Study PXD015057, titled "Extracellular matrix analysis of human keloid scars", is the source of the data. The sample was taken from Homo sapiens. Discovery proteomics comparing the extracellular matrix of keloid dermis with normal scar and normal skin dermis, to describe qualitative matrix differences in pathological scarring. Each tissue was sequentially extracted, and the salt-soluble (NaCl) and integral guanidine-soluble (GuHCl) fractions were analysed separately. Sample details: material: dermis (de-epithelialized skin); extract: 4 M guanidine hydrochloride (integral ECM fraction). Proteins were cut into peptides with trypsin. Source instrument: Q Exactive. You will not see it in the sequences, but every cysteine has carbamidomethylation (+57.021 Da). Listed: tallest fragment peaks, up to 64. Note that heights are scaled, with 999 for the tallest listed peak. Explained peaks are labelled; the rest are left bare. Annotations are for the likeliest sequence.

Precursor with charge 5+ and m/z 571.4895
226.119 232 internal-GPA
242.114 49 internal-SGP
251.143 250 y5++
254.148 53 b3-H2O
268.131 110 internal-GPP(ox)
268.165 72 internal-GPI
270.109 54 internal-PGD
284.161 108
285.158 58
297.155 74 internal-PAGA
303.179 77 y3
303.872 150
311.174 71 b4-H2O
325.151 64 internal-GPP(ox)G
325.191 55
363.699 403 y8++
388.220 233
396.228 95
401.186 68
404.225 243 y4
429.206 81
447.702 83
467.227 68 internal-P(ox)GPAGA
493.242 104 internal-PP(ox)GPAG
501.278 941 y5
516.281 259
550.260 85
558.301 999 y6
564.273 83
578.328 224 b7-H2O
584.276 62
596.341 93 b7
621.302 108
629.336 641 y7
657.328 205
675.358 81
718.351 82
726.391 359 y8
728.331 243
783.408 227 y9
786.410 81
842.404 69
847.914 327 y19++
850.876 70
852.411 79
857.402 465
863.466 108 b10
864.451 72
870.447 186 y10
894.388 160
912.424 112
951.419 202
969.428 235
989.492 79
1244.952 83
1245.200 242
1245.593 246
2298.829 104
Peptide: GLTGPIGPP(ox)GPAGAPGDKGESGPSGPAGPTGAR
Reliability: less likely, 35%
Close rivals: other [more likely than not, 65%]
Precursor neutral mass: 2852.411 Da